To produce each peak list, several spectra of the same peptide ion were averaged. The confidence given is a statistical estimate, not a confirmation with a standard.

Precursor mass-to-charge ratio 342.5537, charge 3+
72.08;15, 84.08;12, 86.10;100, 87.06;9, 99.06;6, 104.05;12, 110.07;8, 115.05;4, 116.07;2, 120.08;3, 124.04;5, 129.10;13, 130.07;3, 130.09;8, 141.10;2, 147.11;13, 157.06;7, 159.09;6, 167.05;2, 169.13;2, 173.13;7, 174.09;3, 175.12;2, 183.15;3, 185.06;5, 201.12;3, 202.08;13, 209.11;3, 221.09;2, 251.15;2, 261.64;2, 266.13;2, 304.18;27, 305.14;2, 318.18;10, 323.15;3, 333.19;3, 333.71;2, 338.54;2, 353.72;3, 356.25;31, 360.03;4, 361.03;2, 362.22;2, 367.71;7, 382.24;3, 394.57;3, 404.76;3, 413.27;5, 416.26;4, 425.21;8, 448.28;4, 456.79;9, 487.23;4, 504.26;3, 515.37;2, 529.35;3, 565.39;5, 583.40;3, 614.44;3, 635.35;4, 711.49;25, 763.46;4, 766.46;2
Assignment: LSNPVRLVK (confident, 99%)
PTMs: none
Monoisotopic mass: 1024.6393 Da
Share of listed intensity explained: 59%
Peak identities: 86.10 = imm L/I; 356.25 = y6^2; 711.49 = y6; 72.08 = imm V; 129.10 = y1-H2O; 202.08 = internal SN; 147.11 = y1; 84.08 = imm K-NH3; 456.79 = y8^2; 87.06 = imm N; 130.09 = y1-NH3; 173.13 = a2; 413.27 = y7^2; 565.39 = internal PVRLV; 448.28 = y8-NH3^2; 201.12 = b2; 174.09 = internal SN-CO; 614.44 = y5; 404.76 = y7-NH3^2; 515.37 = y4

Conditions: Sample from Escherichia coli. Method used for fragmentation: HCD.